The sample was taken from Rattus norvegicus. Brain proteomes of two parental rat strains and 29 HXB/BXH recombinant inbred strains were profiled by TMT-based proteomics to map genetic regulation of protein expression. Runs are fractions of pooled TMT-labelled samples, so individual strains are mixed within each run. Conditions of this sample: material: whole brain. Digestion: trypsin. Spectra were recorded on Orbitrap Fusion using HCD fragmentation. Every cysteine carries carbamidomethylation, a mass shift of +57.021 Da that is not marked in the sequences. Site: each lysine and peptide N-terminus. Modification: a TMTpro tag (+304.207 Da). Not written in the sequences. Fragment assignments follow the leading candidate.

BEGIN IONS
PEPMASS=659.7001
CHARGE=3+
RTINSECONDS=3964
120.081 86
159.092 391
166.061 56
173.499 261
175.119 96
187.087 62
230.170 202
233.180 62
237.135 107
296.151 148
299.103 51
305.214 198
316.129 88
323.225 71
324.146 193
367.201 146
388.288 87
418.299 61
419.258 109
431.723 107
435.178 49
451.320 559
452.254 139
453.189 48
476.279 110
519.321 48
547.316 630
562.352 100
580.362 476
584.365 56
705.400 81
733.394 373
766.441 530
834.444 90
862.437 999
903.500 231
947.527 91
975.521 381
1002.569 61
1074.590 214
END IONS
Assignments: 451.320 -> y1, 580.362 -> y2, 766.441 -> y3, 903.500 -> y4, 452.254 -> y4^2, 1002.569 -> y5, 419.258 -> b1, 476.279 -> b2, 547.316 -> b3, 733.394 -> b4, 862.437 -> b5, 975.521 -> b6, 1074.590 -> b7, 562.352 -> y2-H2O, 519.321 -> a3, 705.400 -> a4, 834.444 -> a5, 947.527 -> a6, 237.135 -> int. VH, 296.151 -> int. HW-CO, 316.129 -> int. WE, 324.146 -> int. HW, 435.178 -> int. HWE-H2O, 453.189 -> int. HWE, 159.092 -> immonium W, 305.214 -> tag ion
Candidate sequences:
1) NGAWEIVHWEK: almost certain, 99%
Mods: only the fixed ones
Monoisotopic mass: 1976.0765 Da
Bond coverage: 10 of 10
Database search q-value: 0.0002
Neutral mass: 1976.078 Da
Stretches of unproven order: none